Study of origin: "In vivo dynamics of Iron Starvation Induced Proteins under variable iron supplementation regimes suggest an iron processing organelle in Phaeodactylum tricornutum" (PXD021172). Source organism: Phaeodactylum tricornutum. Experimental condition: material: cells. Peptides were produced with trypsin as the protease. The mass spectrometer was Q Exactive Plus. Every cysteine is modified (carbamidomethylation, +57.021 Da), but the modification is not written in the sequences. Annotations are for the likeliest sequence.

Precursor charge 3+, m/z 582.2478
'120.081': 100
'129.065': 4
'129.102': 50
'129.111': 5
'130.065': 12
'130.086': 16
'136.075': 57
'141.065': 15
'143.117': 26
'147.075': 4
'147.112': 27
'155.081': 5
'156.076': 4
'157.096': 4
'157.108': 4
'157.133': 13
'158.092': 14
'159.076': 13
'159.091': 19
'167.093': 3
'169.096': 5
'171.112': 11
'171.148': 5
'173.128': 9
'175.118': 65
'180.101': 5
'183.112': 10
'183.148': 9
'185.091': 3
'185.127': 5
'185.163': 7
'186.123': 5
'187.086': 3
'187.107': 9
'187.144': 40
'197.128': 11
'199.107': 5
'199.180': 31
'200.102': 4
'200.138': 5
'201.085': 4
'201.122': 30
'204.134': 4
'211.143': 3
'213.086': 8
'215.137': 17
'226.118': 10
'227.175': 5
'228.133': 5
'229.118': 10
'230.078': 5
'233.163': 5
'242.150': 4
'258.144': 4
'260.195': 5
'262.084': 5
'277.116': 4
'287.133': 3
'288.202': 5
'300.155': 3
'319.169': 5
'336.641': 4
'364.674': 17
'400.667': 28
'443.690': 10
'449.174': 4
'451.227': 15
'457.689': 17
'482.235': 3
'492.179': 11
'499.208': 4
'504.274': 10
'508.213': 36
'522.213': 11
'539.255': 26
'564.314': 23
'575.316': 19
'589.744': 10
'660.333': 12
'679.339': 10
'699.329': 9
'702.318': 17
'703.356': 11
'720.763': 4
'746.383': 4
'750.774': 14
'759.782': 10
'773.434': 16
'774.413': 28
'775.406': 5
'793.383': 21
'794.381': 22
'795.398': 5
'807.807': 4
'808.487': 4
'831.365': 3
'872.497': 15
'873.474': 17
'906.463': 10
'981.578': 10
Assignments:
mz,ion
175.118,y1 +R
319.169,y3 +SG
482.235,y4 +Y
539.255,y5 +G
702.318,y6 +Y
831.365,y7 +E
759.782,y12(2+)
227.175,b2 +LI
157.108,y1-18
158.092,y1-17
750.774,y12-18(2+)
807.807,y13-17(2+)
199.180,a2
136.075,imm(Y)
159.091,imm(W)
Top candidate: LIAWYDNEYGYSGR with a calcium ion in place of two protons (+37.947 Da) (unlocalised) - 0.90
Protein match: Glyceraldehyde-3-phosphate dehydrogenase (GapC1, Q9M7R4); Organism: Phaeodactylum tricornutum